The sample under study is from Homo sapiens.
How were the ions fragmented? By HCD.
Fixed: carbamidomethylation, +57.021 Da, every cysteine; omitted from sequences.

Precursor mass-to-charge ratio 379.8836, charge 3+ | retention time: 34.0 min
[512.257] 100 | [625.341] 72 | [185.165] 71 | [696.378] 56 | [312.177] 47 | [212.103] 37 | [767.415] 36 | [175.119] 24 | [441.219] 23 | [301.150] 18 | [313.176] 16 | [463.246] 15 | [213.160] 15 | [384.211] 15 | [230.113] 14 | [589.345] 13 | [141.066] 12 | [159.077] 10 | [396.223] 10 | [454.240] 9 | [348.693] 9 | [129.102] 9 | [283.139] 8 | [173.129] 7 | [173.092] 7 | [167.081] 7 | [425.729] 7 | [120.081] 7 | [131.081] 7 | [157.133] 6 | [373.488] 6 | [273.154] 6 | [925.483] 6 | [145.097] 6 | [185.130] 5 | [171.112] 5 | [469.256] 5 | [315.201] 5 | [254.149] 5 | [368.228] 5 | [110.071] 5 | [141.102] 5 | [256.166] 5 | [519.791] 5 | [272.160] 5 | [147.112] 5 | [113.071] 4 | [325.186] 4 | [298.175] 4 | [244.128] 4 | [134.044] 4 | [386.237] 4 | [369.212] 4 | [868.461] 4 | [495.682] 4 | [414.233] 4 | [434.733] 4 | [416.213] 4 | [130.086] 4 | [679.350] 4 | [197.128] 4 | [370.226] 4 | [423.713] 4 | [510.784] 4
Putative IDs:
1. VLGTAALAEHR (confidence 99%)
Mods: none | Molecular formula: C49H84N16O15 | Bond coverage: 10 of 10 | From protein: Sialidase-4 (NEU4, Q8WWR8) | Protein positions: 73-83 | Species: Homo sapiens | Observed mass: 1136.629 Da
Ions assigned: {"175.119": "y1", "312.177": "y2", "441.219": "y3", "512.257": "y4", "625.341": "y5", "313.176": "y5^2", "696.378": "y6", "348.693": "y6^2", "767.415": "y7", "384.211": "y7^2", "868.461": "y8", "434.733": "y8^2", "925.483": "y9", "463.246": "y9^2", "519.791": "y10^2", "213.160": "b2", "679.350": "y6-NH3", "425.729": "y8-H2O^2", "454.240": "y9-H2O^2", "510.784": "y10-H2O^2", "185.165": "a2", "131.081": "int(GT-CO)", "141.066": "int(GT-H2O)", "145.097": "int(TA-CO)", "157.133": "int(AL-CO)", "159.077": "int(GT)", "171.112": "int(LG)", "173.092": "int(TA)", "185.130": "int(AL)", "212.103": "int(GTA-H2O)", "230.113": "int(GTA)", "244.128": "int(TAA)", "254.149": "int(LGT-H2O)", "256.166": "int(AAL)", "272.160": "int(LGT)", "301.150": "int(GTAA)", "110.071": "imm. H"}